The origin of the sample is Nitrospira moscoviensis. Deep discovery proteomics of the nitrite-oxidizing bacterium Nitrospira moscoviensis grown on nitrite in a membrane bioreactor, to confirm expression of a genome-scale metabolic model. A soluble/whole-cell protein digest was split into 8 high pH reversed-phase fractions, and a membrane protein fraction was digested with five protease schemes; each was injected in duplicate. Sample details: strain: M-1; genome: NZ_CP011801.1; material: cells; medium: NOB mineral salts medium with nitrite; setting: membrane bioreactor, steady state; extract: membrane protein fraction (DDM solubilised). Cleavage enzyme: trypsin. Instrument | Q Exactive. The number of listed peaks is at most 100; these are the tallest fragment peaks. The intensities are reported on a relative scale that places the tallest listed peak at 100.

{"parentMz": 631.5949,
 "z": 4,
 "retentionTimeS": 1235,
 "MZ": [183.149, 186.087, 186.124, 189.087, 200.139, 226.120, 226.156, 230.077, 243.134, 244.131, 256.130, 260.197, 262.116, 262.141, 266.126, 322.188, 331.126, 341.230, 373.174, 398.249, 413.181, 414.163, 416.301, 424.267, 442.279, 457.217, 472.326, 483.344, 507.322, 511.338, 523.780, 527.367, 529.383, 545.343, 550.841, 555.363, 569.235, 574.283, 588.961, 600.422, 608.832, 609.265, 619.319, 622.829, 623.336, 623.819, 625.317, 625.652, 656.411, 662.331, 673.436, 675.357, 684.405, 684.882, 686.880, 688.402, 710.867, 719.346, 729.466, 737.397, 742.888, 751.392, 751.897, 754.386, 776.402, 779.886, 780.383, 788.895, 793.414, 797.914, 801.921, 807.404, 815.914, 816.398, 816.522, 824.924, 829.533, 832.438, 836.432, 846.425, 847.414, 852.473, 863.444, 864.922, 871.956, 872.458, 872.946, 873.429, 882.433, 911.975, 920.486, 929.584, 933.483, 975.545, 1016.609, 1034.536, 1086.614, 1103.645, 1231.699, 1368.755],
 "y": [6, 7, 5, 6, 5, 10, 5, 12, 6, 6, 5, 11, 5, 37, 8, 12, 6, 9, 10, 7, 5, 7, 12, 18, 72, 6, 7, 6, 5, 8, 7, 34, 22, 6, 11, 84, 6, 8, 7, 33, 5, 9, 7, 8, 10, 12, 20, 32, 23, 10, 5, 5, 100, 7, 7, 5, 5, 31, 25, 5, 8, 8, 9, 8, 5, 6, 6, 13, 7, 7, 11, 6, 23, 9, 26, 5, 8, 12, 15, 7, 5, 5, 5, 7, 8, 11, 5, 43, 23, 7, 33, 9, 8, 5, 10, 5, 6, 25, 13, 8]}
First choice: RALTIEPASSEHQSSLSEAIRLK [99%]
Molecular formula: C107H183N33O37
Theoretical neutral mass: 2522.3453 Da
Mass error: +2.1 ppm
Cleavages seen: 16 of 22
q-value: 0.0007
Source protein: Putative General secretion pathway protein D (NITMOv2_3369, A0A0K2GFN2)
Location: 105-127
Observed mass: 2522.350 Da
Fragment annotation:
200.139 y3-NH3++
243.134 internal IE
256.130 internal PAS
260.197 y2
266.126 internal HQ
341.230 b3
416.301 y3
424.267 b4-H2O
442.279 b4
527.367 a5
529.383 y4
555.363 b5
600.422 y5
609.265 internal PASSEH
656.411 a6
684.405 b6
684.882 y12++
710.867 b13++
729.466 y6
754.386 b14++
788.895 b15-H2O++
836.432 y15++
863.444 y16-NH3++
871.956 y16++
872.458 y16++ 13C
911.975 y17-NH3++
920.486 y17++
929.584 y8
1016.609 y9
1086.614 y10-NH3
1103.645 y10
1231.699 y11
1368.755 y12